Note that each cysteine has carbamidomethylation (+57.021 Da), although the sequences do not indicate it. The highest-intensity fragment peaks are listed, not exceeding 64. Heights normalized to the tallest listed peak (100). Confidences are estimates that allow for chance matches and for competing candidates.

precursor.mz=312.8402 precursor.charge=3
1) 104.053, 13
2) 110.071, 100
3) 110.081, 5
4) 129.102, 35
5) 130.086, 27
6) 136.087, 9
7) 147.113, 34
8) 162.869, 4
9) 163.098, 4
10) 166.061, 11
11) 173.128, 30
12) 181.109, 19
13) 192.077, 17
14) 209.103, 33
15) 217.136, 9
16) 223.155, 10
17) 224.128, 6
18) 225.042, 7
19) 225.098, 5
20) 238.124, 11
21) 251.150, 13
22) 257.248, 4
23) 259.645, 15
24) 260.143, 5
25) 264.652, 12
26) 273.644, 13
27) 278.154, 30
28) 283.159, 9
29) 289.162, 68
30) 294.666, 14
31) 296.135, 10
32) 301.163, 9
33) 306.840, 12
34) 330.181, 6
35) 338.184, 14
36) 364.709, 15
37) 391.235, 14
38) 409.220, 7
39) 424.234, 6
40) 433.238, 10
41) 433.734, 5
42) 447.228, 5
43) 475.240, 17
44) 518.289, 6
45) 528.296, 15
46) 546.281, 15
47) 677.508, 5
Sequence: AHSIHIMK (firm)
Explained intensity: 75%; Cleavages seen: 7 of 7; Order not shown by the fragments: none
Ions assigned:
1) 104.053, 13 = imm M
2) 110.071, 100 = imm H
3) 110.081, 5 = none
4) 129.102, 35 = y1-H2O
5) 130.086, 27 = y1-NH3
6) 136.087, 9 = none
7) 147.113, 34 = y1
8) 162.869, 4 = none
9) 163.098, 4 = none
10) 166.061, 11 = none
11) 173.128, 30 = none
12) 181.109, 19 = a2
13) 192.077, 17 = none
14) 209.103, 33 = b2
15) 217.136, 9 = none
16) 223.155, 10 = int IH-CO
17) 224.128, 6 = none
18) 225.042, 7 = none
19) 225.098, 5 = int HS
20) 238.124, 11 = none
21) 251.150, 13 = int IH
22) 257.248, 4 = none
23) 259.645, 15 = none
24) 260.143, 5 = y2-H2O
25) 264.652, 12 = y4^2
26) 273.644, 13 = b5^2
27) 278.154, 30 = y2
28) 283.159, 9 = none
29) 289.162, 68 = y7^3
30) 294.666, 14 = none
31) 296.135, 10 = b3
32) 301.163, 9 = none
33) 306.840, 12 = prec-H2O^3
34) 330.181, 6 = b6^2
35) 338.184, 14 = int HSI
36) 364.709, 15 = y6^2
37) 391.235, 14 = y3
38) 409.220, 7 = b4
39) 424.234, 6 = y7-H2O^2
40) 433.238, 10 = y7^2
41) 433.734, 5 = none
42) 447.228, 5 = none
43) 475.240, 17 = int HSIH
44) 518.289, 6 = none
45) 528.296, 15 = y4
46) 546.281, 15 = b5
47) 677.508, 5 = none

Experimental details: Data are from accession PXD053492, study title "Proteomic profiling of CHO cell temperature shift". The sample analysed here came from Cricetulus griseus. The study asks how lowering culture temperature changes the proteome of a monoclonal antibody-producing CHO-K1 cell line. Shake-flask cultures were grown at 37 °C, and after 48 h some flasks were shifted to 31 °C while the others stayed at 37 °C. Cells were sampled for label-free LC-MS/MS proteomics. Sample details: strain: CHO-K1 (monoclonal antibody producing); material: cells; medium: SFM-II; treatment: 37 °C (no shift). Proteins were digested with trypsin. The mass spectrometer used was Orbitrap Eclipse, with HCD as the fragmentation method.